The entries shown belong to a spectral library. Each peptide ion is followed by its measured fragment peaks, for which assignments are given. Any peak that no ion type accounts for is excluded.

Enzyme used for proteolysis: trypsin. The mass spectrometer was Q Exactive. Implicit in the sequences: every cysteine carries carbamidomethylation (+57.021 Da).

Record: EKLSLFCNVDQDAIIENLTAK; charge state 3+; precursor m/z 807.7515
	788.458 | 999 y7+
	129.103 | 685 y1-H2O+
	675.366 | 599 y6+
	120.081 | 547 immonium F
	319.197 | 354 y3+
	244.093 | 333 internal-DQ
	357.176 | 305 internal-IEN
	240.134 | 260 b2-H2O+
	147.113 | 249 y1+
	901.530 | 207 y8+
	546.327 | 200 y5+
	218.150 | 127 y2+
	130.086 | 125 y1-NH3+
	371.228 | 119 b3+
	992.480 | 119 b8+
	359.120 | 114 internal-DQD
	201.123 | 112 y2-NH3+
	300.156 | 108 internal-DAI
	1330.674 | 97 y12+
	432.285 | 93 y4+
	133.043 | 93 immonium C(cam)
	353.221 | 92 b3-H2O+
	275.080 | 90 internal-CN
	718.408 | 86 b6+
	243.133 | 85 internal-IE
	308.107 | 84 internal-FC
	374.148 | 79 internal-CNV
	215.138 | 73 internal-LT
	216.099 | 72 internal-DQ-CO
	553.334 | 71 b5-H2O+
	228.134 | 60 internal-NL
	102.055 | 55 a1+
	187.070 | 54 internal-DA
	101.071 | 45 immonium Q
Posterior probability: 99%

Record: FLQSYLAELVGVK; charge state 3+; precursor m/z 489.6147
	120.081 | 999 immonium F
	136.076 | 952 immonium Y
	147.113 | 680 y1+
	402.269 | 524 y4+
	303.203 | 506 y3+
	715.430 | 430 y7+
	129.102 | 408 y1-H2O+
	515.355 | 314 y5+
	201.087 | 277 internal-AE
	102.055 | 275 immonium E
	644.398 | 242 y6+
	261.159 | 189 b2+
	130.086 | 174 y1-NH3+
	314.169 | 152 internal-LAE
	233.164 | 123 a2+
	101.071 | 110 immonium Q
Posterior probability: 99%

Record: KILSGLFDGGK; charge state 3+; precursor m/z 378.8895
	120.081 | 999 immonium F
	261.156 | 235 y3+
	129.103 | 184 y1-H2O+
	376.184 | 134 y4+
	523.252 | 100 y5+
	147.113 | 81 y1+
	130.087 | 64 y1-NH3+
	204.134 | 58 y2+
	499.323 | 54 b5+
	471.330 | 35 a5+
	186.124 | 31 y2-H2O+
	612.410 | 24 b6+
	263.102 | 17 internal-FD
	258.146 | 16 internal-LSG
	214.191 | 16 a2+
	240.133 | 15 internal-LSG-H2O
	358.172 | 14 y4-H2O+
	481.316 | 13 b5-H2O+
	584.412 | 12 a6+
	244.131 | 11 y3-NH3+
	201.123 | 11 internal-LS
Posterior probability: 99%

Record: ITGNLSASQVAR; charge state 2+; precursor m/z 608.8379
	718.385 | 999 y7+
	1002.529 | 713 y10+
	187.145 | 322 a2+
	631.355 | 298 y6+
	1103.581 | 216 y11+
	175.120 | 215 y1+
	831.466 | 146 y8+
	560.315 | 139 y5+
	700.370 | 107 y7-H2O+
	215.139 | 83 b2+
	386.202 | 76 b4+
	273.120 | 75 internal-TGN
	158.090 | 66 y1-NH3+
Posterior probability: 99%